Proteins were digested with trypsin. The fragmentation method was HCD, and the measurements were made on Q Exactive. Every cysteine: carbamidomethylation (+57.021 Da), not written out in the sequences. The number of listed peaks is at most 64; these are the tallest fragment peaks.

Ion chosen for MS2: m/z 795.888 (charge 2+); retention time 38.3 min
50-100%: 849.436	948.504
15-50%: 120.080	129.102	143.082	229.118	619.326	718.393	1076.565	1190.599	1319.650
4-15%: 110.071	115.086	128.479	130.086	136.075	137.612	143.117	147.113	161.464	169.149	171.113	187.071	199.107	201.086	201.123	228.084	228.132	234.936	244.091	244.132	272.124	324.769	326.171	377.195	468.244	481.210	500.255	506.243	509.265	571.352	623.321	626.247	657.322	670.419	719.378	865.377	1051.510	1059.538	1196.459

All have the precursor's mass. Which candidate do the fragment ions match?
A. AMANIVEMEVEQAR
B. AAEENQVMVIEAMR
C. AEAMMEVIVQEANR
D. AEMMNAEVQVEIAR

B.

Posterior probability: 99%
Peak identities:
377.20 → y(3)
506.24 → y(4)
619.33 → y(5)
718.39 → y(6)
849.44 → y(7)
948.50 → y(8)
1076.57 → y(9)
1190.60 → y(10)
1319.65 → y(11)
143.08 → b(2)
272.12 → b(3)
1059.54 → y(9)-17
626.25 → b(6)-17
115.09 → a(2)
244.13 → a(3)
201.09 → AE internal
244.09 → EN internal